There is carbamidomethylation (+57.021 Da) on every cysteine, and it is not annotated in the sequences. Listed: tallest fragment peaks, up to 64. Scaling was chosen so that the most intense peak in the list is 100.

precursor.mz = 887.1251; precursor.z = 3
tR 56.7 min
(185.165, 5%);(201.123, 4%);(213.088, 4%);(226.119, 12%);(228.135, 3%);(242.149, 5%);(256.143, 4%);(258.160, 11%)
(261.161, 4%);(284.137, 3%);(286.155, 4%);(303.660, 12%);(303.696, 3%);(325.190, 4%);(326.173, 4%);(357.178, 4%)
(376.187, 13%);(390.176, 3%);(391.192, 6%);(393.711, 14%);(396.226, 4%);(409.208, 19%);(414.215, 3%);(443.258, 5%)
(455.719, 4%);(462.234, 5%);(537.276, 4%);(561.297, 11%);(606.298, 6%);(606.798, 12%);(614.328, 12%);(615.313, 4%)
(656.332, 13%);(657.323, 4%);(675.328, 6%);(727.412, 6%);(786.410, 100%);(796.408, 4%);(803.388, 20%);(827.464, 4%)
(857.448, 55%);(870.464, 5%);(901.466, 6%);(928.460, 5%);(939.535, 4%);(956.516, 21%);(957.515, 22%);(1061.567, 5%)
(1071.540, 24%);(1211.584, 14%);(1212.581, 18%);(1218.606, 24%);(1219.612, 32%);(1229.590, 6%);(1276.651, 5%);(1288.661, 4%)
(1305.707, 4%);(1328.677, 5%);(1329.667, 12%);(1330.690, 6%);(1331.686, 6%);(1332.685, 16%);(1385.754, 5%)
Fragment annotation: 391.19 y3 +SER; 462.23 y4 +A; 561.30 y5 +V; 786.41 y7 +PQ; 393.71 y7++; 857.45 y8 +A; 956.52 y9 +V; 1071.54 y10 +D; 1218.61 y11 +F; 1331.69 y12 +L; 286.16 b2 +WV; 414.22 b3 +Q; 675.33 b6 +GGF; 803.39 b7 +Q; 1229.59 b11; 1328.68 b12 +V; 657.32 b6-H2O; 1211.58 b11-H2O; 1212.58 b11-NH3; 258.16 a2; 201.12 int(TV); 213.09 int(PD); 226.12 int(QP); 228.14 int(VQ); 261.16 int(LF); 325.19 int(PQV); 326.17 int(PDL); 376.19 int(LFD); 390.18 int(QGGF); 396.23 int(VAPQ); 957.52 y9 isotope; 1219.61 y11 isotope
Possible sequences:
1. WVQGGFQPDLTVLFDVAPQVASER: 99%
Mods: none; Calculated monoisotopic mass: 2658.3442 Da; Precursor mass error: +3.5 ppm; Matched intensity: 70%; Precursor neutral mass: 2658.353 Da; Residues whose order the peaks leave open: W1-V2, G4-F6, P8-T11, P18-Q19, S22-R24

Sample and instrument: The sample was sourced from Burkholderia sp. H5.7(2011). Sample conditions: strain: SRS-46; genome: SAMN08567954; material: cells; treatment: uranyl nitrate; dose: 1000 µM uranium; time: 1 day; medium: 4 M medium with 0.04% yeast extract. Protease used: trypsin. The measurements were made on Q Exactive.